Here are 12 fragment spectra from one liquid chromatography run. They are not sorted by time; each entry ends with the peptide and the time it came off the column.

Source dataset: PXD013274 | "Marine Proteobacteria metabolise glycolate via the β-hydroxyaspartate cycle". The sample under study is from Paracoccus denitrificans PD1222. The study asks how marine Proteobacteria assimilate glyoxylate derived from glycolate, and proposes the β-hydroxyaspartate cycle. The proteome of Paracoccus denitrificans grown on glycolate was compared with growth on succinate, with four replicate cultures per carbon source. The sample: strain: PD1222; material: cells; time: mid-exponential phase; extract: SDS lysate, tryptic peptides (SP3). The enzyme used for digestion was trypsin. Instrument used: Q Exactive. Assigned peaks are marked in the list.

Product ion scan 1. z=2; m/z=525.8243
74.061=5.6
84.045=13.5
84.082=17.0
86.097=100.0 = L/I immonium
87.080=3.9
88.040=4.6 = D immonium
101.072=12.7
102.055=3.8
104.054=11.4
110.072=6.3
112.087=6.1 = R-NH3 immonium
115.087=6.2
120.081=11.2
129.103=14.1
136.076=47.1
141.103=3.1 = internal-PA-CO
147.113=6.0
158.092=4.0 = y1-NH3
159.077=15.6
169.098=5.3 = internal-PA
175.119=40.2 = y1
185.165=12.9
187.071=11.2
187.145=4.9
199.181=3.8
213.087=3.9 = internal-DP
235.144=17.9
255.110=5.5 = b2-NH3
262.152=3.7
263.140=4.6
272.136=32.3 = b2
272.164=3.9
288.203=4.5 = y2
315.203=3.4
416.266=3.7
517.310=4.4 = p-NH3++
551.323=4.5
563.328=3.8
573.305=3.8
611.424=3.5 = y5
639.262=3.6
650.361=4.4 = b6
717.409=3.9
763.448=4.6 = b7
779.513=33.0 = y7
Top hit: RDPAPLILR
Confidence: 99%
Eluted at 42.7 min

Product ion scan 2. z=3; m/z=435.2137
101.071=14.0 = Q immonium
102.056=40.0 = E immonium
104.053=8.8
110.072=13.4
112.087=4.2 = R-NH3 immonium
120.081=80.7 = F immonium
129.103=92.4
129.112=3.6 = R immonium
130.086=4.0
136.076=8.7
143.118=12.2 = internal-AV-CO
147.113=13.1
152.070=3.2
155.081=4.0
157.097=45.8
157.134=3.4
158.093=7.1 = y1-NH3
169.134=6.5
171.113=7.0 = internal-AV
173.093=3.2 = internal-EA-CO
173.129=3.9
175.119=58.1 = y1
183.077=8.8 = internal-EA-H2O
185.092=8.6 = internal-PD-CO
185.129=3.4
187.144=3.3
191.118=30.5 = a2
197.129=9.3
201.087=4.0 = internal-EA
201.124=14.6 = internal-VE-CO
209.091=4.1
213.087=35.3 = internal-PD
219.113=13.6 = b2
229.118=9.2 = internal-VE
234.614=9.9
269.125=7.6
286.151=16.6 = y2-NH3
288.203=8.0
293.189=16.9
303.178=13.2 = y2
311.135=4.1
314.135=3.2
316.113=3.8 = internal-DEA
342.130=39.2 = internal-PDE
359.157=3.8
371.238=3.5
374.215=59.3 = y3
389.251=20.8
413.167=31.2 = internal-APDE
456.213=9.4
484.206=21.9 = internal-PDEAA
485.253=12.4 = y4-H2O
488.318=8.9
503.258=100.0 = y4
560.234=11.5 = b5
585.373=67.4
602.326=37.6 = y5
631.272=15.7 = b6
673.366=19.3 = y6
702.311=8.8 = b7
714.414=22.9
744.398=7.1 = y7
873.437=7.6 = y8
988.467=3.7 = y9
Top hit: FAPDEAAVEAQR
Confidence: 99%
Eluted at 34.5 min

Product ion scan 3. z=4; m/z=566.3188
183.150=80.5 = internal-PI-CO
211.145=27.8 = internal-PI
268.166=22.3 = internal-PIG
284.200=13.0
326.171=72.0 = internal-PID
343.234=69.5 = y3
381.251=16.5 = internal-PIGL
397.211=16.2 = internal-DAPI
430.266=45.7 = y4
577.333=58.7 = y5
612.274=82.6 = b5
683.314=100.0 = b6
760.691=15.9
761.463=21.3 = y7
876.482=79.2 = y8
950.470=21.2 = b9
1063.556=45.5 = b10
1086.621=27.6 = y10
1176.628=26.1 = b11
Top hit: NRPEDAPIGLIPIDAIFSPVK
Confidence: 99%
Eluted at 125.5 min

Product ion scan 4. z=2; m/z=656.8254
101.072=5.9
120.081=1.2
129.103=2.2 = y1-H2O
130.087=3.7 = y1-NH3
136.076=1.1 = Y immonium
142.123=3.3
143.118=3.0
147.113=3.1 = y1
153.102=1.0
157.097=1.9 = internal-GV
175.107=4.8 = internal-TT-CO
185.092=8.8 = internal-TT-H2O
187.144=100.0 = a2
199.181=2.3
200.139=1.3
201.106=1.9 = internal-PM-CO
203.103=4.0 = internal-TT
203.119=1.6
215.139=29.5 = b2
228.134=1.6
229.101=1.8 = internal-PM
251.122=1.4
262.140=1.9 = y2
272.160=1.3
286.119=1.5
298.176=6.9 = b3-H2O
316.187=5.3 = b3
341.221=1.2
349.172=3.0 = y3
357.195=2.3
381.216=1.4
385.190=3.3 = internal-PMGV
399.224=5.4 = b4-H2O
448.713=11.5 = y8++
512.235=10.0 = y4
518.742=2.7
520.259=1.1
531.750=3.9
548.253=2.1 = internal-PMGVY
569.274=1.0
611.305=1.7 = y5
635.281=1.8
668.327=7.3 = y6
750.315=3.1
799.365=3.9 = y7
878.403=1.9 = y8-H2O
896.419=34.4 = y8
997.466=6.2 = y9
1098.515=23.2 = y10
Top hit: TITTPMGVYSDK
Confidence: 99%
Eluted at 50.3 min

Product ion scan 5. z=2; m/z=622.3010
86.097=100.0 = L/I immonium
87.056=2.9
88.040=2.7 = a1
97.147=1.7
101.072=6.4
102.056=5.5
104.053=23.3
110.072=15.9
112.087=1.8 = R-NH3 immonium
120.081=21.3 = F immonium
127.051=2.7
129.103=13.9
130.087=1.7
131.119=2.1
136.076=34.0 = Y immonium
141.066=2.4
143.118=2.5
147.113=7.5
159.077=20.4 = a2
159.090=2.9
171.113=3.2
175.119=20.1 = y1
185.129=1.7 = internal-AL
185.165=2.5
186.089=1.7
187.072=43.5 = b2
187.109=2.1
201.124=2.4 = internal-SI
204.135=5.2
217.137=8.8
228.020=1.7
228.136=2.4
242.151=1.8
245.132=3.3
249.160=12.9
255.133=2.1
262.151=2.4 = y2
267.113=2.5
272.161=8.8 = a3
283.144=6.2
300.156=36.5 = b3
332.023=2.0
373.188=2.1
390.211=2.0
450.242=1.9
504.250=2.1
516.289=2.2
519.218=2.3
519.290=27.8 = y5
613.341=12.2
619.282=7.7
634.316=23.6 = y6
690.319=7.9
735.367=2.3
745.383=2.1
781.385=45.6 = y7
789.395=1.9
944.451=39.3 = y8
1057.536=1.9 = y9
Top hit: DALYFDGSISR
Confidence: 99%
Eluted at 62.7 min

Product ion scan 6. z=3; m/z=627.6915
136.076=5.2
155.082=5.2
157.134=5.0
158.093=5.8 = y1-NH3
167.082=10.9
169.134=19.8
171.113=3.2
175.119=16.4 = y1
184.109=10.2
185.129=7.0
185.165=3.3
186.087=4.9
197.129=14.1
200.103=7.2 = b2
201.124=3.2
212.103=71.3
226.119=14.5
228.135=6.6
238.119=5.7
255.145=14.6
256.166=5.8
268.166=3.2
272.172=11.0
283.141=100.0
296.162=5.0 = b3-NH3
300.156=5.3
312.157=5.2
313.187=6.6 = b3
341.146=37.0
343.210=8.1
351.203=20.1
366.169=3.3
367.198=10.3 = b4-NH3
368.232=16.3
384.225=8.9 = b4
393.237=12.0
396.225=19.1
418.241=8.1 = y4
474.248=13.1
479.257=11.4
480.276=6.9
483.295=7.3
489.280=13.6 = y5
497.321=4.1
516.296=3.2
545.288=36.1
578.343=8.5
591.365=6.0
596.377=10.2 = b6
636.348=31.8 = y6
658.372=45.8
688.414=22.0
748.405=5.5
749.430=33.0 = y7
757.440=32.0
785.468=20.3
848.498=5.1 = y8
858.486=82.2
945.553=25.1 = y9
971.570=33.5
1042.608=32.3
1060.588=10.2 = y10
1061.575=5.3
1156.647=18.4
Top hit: QAIALVPQDPVIFAATAR
Confidence: 99%
Eluted at 105.2 min

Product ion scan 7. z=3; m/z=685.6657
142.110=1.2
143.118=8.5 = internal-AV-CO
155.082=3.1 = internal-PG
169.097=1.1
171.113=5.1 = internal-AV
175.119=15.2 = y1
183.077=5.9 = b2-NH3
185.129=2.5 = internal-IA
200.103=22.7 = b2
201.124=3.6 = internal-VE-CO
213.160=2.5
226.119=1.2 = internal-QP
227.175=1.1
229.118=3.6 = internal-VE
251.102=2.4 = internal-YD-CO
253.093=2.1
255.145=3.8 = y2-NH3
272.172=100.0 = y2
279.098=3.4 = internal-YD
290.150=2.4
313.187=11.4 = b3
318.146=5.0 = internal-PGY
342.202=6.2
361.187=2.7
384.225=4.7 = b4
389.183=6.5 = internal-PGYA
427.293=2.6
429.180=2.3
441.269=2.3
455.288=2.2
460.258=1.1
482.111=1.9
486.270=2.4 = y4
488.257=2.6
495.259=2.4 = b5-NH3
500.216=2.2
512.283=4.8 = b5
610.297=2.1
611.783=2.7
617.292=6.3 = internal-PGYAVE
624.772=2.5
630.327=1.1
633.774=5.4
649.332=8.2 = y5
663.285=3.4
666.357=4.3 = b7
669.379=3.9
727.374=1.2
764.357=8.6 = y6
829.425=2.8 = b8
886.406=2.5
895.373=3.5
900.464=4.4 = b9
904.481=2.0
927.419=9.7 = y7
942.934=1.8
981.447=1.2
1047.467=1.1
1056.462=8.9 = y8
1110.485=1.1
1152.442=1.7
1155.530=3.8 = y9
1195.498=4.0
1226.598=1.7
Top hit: AQIAQPGYAVEYDYVDPR
Confidence: 99%
Eluted at 68.8 min

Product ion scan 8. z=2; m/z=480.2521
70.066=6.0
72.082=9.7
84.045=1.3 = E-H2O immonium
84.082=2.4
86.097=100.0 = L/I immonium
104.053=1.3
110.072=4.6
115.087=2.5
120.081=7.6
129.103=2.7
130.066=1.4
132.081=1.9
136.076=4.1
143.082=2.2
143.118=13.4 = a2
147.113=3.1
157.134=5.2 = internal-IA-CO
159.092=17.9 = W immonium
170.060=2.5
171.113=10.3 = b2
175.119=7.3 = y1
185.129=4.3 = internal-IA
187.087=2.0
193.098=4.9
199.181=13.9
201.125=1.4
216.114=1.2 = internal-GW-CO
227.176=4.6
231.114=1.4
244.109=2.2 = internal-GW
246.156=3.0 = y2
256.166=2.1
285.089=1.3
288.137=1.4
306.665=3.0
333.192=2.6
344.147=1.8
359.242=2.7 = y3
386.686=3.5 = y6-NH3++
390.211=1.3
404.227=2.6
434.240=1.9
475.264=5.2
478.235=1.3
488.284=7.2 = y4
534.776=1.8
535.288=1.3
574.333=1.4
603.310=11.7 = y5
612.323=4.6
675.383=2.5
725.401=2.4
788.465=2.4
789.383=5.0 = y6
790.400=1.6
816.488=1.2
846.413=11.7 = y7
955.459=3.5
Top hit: LGWDEIAR
Confidence: 98%
Probably co-isolated: LLAAIDDLHAASAR, 3+, precursor 479.60. Ions: 227.176 b2; 404.227 y4; 475.264 y5; 612.323 y6; 955.459 y9
Eluted at 59.8 min

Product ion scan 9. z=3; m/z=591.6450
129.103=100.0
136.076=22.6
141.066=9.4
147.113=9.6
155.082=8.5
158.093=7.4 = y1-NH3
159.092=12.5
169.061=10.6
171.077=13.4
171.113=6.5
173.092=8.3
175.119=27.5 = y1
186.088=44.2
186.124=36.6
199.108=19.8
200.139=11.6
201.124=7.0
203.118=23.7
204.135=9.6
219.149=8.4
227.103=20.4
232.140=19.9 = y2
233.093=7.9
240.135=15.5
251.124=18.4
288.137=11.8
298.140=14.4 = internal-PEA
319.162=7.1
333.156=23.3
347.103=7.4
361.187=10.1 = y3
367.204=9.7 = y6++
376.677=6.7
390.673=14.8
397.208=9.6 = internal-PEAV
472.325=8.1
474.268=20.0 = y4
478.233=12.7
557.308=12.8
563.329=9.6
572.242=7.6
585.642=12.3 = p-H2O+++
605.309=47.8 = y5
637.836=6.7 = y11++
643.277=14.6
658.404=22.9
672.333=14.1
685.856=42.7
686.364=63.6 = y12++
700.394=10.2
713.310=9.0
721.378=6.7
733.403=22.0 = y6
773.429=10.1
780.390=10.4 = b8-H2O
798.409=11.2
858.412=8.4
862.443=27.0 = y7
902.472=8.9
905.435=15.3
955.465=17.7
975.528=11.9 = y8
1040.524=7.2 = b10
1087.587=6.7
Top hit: ESGKPEAVIEKMIEGR
Confidence: 99%
Eluted at 69.8 min

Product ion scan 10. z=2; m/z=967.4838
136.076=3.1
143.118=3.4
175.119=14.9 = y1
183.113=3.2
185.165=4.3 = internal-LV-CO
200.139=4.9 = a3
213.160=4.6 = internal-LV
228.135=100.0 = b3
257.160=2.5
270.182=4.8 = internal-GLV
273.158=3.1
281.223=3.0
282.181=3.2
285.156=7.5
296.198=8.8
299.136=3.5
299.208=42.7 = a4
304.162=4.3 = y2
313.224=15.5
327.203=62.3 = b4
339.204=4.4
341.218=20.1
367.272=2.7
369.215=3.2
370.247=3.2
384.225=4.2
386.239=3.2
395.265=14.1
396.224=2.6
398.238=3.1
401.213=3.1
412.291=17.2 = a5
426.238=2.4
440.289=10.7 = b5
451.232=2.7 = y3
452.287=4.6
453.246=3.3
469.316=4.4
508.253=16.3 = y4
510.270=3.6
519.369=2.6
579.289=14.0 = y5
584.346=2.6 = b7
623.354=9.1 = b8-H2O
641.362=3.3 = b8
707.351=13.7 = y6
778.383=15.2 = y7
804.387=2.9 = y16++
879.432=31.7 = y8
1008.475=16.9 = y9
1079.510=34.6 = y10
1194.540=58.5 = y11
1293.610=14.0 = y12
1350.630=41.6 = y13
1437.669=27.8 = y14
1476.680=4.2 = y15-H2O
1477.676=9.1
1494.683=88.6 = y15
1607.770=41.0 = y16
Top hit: GGLVLGSGVDAETAQAGFER
Confidence: 99%
Eluted at 71.9 min

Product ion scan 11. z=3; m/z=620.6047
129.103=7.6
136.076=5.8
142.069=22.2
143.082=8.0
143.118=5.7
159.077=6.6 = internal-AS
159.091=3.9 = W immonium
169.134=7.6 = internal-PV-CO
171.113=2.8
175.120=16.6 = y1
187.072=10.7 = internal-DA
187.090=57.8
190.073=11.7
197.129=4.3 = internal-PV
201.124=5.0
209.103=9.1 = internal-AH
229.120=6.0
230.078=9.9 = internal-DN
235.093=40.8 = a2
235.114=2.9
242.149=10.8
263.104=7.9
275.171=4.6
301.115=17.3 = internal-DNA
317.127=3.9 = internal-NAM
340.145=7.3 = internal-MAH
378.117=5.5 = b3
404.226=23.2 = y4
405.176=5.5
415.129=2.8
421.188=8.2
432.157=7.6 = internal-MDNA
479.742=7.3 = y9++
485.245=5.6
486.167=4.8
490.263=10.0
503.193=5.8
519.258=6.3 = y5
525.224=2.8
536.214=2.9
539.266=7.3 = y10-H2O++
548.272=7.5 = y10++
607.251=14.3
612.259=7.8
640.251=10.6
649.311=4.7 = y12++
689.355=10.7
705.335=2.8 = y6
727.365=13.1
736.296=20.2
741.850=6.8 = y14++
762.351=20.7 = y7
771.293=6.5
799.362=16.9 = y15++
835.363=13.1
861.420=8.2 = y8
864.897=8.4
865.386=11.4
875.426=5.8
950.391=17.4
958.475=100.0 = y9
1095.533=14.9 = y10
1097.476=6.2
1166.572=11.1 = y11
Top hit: MMDNAMAHPVGWDASAR
Confidence: 99%
Probably co-isolated: LQWDQGEEGEAQTNAGK, 3+, precursor 620.95. Ions: 242.149 b2; 275.171 y3; 490.263 y5; 689.355 y7; 875.426 y9
Eluted at 51.9 min

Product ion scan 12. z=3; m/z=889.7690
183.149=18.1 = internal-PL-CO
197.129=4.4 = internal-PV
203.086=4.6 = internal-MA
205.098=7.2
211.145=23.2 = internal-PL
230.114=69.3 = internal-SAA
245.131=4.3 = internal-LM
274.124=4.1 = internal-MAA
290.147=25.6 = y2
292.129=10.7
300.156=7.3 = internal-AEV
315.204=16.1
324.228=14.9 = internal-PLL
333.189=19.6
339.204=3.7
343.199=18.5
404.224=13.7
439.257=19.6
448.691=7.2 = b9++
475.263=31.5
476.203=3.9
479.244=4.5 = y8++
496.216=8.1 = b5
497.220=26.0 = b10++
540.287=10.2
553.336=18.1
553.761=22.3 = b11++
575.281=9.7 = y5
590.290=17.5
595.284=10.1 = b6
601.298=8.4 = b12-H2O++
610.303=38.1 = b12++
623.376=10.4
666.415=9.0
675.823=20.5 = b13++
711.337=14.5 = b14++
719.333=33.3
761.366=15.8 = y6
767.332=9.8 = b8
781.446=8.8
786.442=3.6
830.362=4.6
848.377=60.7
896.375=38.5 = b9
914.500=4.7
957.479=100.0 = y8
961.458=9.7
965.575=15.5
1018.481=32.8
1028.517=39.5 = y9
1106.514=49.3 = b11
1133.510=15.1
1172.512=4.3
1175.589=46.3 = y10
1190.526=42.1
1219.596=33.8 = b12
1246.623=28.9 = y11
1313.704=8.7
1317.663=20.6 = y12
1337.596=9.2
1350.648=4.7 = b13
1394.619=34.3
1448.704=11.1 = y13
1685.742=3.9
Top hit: HSAAEVGDEPLLMAAFAPVWVADDR
Confidence: 99%
Eluted at 131.9 min